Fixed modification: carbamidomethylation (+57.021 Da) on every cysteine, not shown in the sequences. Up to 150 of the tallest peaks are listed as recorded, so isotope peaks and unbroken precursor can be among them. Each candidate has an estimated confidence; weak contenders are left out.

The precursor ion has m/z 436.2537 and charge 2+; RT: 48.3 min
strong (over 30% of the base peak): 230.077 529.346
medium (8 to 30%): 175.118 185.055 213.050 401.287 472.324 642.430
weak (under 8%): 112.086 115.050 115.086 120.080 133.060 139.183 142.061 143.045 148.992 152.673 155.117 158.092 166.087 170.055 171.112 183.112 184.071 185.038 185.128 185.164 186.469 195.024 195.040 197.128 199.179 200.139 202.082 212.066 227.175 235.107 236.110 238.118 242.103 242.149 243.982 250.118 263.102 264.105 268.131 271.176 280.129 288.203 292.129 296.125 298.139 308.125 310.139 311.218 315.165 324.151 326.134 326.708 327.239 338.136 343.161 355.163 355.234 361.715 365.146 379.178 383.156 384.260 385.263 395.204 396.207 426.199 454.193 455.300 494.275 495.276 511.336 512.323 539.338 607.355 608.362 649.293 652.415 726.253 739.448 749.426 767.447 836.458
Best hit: DNIGALLR (confident, 99%)
PTMs: none | Precursor error: +0.6 ppm | Backbone bonds with an ion: 6 of 7 | Protein: Elongation factor Tu (tuf, P64028) | Taxon: Staphylococcus aureus | Peptide ends: one end was not made by the enzyme | Order taken from the database: D1-N2
Peak identities: 175.118 -> y1; 288.203 -> y2; 401.287 -> y3; 472.324 -> y4; 529.346 -> y5; 642.430 -> y6; 230.077 -> b2; 343.161 -> b3; 158.092 -> y1-NH3; 271.176 -> y2-NH3; 384.260 -> y3-NH3; 455.300 -> y4-NH3; 512.323 -> y5-NH3; 739.448 -> y7-NH3; 212.066 -> b2-H2O; 213.050 -> b2-NH3; 326.134 -> b3-NH3; 383.156 -> b4-NH3; 454.193 -> b5-NH3; 202.082 -> a2; 315.165 -> a3; 171.112 -> int. IG; 185.128 -> int. AL; 199.179 -> int. LL-CO; 227.175 -> int. LL; 242.149 -> int. IGA; 355.234 -> int. IGAL; 112.086 -> immonium R-NH3; 385.263 -> y3-NH3 iso1

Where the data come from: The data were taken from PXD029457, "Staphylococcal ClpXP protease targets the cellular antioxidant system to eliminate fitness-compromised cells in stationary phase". Taxon: Staphylococcus aureus. Proteins were proteolysed with trypsin. The experiment used Orbitrap Fusion Lumos as its mass spectrometer.